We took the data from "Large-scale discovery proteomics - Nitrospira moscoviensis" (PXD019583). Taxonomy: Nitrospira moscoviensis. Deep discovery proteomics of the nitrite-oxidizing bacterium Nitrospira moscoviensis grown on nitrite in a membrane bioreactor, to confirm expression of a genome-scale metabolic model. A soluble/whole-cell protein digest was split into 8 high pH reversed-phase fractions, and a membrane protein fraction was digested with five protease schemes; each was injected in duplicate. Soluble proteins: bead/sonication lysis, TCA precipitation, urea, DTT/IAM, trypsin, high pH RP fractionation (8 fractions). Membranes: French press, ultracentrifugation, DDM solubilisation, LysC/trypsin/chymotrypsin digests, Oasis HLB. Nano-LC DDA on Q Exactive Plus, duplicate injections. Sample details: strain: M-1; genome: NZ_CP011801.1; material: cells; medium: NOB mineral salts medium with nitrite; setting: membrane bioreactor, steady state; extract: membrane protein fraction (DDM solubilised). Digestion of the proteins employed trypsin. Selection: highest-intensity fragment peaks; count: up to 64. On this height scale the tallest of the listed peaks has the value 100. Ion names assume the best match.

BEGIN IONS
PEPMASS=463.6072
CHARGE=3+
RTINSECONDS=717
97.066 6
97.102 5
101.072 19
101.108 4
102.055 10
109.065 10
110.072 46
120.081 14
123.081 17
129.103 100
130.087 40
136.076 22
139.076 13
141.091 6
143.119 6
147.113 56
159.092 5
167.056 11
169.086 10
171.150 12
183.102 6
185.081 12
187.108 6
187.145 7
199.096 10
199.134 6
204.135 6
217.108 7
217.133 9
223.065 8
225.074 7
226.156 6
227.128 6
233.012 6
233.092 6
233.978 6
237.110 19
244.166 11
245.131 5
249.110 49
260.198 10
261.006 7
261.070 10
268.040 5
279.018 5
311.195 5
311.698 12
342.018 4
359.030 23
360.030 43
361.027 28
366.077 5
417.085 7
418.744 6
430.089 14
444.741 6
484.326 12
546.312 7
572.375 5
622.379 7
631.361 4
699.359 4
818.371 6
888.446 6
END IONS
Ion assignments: 147.113 y1 +K; 260.198 y2 +L; 187.145 y3++ +L; 572.375 y5 +AQ; 444.741 b8++; 129.103 y1-H2O; 130.087 y1-NH3; 699.359 b6-NH3; 101.108 a1; 101.072 imm. Q
Match: KMRVSNTAQLLK [0.90]
Modified residues: none
Calculated mass: 1387.7970 Da
Precursor error: +2.0 ppm
Intensity explained: 29%
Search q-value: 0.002
Organism: Nitrospira moscoviensis
Neutral mass: 1387.800 Da
Stretches of unproven order: K1-T7